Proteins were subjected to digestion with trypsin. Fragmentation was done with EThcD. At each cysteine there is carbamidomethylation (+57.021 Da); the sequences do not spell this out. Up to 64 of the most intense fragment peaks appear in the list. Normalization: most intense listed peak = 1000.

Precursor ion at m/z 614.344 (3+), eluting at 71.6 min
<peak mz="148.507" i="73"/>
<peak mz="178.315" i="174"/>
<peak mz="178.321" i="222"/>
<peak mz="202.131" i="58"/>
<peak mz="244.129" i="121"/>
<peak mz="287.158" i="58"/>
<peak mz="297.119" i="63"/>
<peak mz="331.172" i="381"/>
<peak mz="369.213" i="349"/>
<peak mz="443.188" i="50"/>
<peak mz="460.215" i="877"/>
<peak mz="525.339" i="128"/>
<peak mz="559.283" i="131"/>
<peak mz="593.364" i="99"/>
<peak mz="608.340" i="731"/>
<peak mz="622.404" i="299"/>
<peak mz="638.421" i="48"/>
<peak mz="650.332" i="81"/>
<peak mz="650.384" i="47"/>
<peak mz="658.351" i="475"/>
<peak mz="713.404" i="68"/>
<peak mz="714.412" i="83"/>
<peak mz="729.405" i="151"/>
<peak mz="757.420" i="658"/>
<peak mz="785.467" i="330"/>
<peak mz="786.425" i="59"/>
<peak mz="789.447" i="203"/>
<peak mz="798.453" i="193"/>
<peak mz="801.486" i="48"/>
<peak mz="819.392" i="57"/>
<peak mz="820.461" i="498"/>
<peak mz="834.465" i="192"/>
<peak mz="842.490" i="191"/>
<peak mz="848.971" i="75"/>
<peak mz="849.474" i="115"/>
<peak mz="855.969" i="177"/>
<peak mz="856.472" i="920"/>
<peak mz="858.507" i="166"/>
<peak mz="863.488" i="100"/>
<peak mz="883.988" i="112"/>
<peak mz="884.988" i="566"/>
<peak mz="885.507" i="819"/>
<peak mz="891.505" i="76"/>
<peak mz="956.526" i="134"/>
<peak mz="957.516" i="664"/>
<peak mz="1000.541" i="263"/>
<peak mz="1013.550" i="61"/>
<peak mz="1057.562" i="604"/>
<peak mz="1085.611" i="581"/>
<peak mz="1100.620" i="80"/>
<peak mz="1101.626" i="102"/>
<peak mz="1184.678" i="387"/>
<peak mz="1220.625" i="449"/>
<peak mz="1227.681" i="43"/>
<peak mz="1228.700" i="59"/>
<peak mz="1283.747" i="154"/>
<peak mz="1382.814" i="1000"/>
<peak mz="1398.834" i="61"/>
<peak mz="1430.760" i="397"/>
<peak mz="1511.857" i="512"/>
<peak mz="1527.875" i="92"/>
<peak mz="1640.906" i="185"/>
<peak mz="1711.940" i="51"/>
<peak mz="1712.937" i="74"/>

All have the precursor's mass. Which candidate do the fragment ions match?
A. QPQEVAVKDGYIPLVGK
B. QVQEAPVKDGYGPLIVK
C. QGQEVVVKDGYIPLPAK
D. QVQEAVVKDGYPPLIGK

Answer: C
Looking at matched b, y, c and z ions, we get 4 for A, 4 for B, 34 for C and 4 for D.

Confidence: secure
Fragment matches:
202.131	z2
244.129	internal-KD
297.119	b3-NH3
331.172	c3
443.188	b4
460.215	c4
525.339	y5
559.283	c5
608.340	prec-H2O+++
622.404	z6
638.421	y6
650.332	b12-NH3++
650.384	y12++
658.351	c6
757.420	c7
785.467	z7
801.486	y7
820.461	z15++
842.490	z8
848.971	z16++
849.474	z16++ M+1
856.472	c16++
858.507	y8
885.507	c8
957.516	z9
1000.541	c9
1057.562	c10
1085.611	z10
1101.626	y10
1184.678	z11
1220.625	c11
1283.747	z12
1382.814	z13
1398.834	y13
1430.760	c13
1511.857	z14
1527.875	y14
1640.906	c15
1711.940	c16
1712.937	c16 M+1